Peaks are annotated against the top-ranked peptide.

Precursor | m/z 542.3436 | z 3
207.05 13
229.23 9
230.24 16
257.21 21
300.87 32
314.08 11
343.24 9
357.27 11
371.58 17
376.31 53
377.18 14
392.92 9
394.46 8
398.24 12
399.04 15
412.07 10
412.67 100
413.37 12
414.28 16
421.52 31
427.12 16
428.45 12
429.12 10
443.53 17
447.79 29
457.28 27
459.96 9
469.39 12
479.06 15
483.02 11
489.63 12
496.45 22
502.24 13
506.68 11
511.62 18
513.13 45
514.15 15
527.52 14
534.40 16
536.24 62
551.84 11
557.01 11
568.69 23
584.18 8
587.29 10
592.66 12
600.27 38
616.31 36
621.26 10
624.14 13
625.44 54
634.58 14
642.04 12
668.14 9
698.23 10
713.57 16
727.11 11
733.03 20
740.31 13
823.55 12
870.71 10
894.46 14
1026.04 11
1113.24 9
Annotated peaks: 536.24 parent-H2O+++, 625.44 b11++, 376.31 y1, 513.13 y2 or b9++, 600.27 y3, 616.31 b11-H2O++, 300.87 y3++, 421.52 b7++, 257.21 y2++ or b3++, 443.53 y6++, 414.28 a2, 713.57 y4, 479.06 y7++, 377.18 y1 13C, 740.31 b6, 592.66 y10++, 428.45 y11+++, 642.04 y11++, 557.01 b10++ or y9++, 357.27 y4++, 343.24 b1
Peptide call: [TMT6plex]-LVAGVATALSHK[TMT6plex] (prob. 0.99)
Mass error: +0.7 ppm | Share of listed intensity explained: 45% | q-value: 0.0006 | From protein: Hemoglobin subunit epsilon-Y2 (Hbb-y, P02104) | Stretches of unproven order: A3-V5, S10-H11

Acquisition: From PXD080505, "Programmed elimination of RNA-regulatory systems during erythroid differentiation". Organisms in this study: Homo sapiens and Mus musculus. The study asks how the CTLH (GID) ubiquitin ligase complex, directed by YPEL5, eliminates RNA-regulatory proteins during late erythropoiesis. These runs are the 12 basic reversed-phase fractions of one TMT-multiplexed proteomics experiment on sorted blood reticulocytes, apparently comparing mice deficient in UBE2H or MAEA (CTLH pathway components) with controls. Conditions of this sample: material: sorted blood reticulocytes; method: TMT multiplexed, SPS-MS3 with FAIMS; fraction: BPRP fraction 12. Protein digestion was performed with trypsin. The data were collected using CID fragmentation. Fragment m/z values are accurate only to about 0.5.